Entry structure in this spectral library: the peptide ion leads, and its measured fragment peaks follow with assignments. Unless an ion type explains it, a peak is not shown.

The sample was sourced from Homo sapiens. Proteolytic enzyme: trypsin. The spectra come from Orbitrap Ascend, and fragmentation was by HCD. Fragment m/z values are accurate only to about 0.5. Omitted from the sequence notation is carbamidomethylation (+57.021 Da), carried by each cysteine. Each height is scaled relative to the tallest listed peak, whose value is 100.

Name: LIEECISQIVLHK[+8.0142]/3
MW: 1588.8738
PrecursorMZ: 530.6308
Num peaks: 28
137.1 9 y1-H2O
155.1 16 y1
199.2 86 a2
227.1 18 b2
243.1 31 b4++
292.1 40 y2
356.1 6 b3
387.2 6 y3-H2O
405.2 33 y3
414.2 9 b7-H2O++
423.1 7 b7++
473.3 7 y8++
504.3 32 y4
553.3 18 y9++
608.9 20 y10-H2O++
617.5 39 y5
645.3 12 b5
673.4 36 y11-H2O++
682.4 33 y11++
738.9 12 y12++
745.5 21 y6
814.6 7 y7-H2O
815.5 9 y7-NH3
832.6 100 y7
928.6 7 y8-NH3
945.6 28 y8
1105.7 24 y9
1234.8 9 y10
How sure: almost certain, 99%

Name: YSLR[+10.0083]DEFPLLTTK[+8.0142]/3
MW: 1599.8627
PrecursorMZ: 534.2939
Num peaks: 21
136.0 73 immonium Y
155.1 16 y1
223.1 13 a2
256.1 18 y2
340.7 44 y6++
357.2 28 y3
387.8 7 b6++
452.3 9 y4-H2O or b7-H2O++
470.3 40 y4
471.2 6 y4 isotope
530.3 9 b4
583.4 46 y5
645.4 14 b5
676.0 26 y11++
680.5 100 y6
681.4 8 y6 isotope
719.4 75 y12++
774.4 98 b6
775.5 9 b6 isotope
921.5 61 b7
1053.6 7 y9-H2O
How sure: almost certain, 99%

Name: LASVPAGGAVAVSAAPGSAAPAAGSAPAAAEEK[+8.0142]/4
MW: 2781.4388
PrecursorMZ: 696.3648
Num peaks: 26
155.1 8 y1
157.2 11 a2
185.1 19 b2
254.1 32 b3-H2O
353.2 31 b4-H2O
371.2 15 b4
484.3 14 y4
555.3 18 y5
626.3 8 y6
653.5 6 b8
706.4 9 b9-H2O or y7-NH3
723.5 100 y7
780.9 37 y18++
794.5 16 y8
823.5 14 b10
876.5 24 b11-H2O
881.6 14 y9
894.6 19 b11
938.5 48 y10
1009.6 24 y11
1062.7 18 b13-H2O or y12-H2O
1080.6 10 y12 or b13
1159.6 10 y13-H2O
1177.7 78 y13
1178.5 18 y13 isotope
1248.6 8 y14
How sure: almost certain, 99%

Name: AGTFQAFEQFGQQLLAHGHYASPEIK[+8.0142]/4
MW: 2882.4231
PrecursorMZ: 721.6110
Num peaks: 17
155.1 32 y1
212.1 34 b3-H2O
230.1 20 b3
268.2 25 y2
359.2 25 b4-H2O
494.3 30 y4
581.4 33 y5
652.4 22 y6
705.5 33 b7-H2O
777.7 38 b14++ or y14-H2O++
786.4 98 y14++
815.5 24 y7
850.6 26 y15++
879.0 100 y16++
952.6 80 y8 or y17++
1009.5 33 y9
1146.6 23 y10
How sure: almost certain, 99%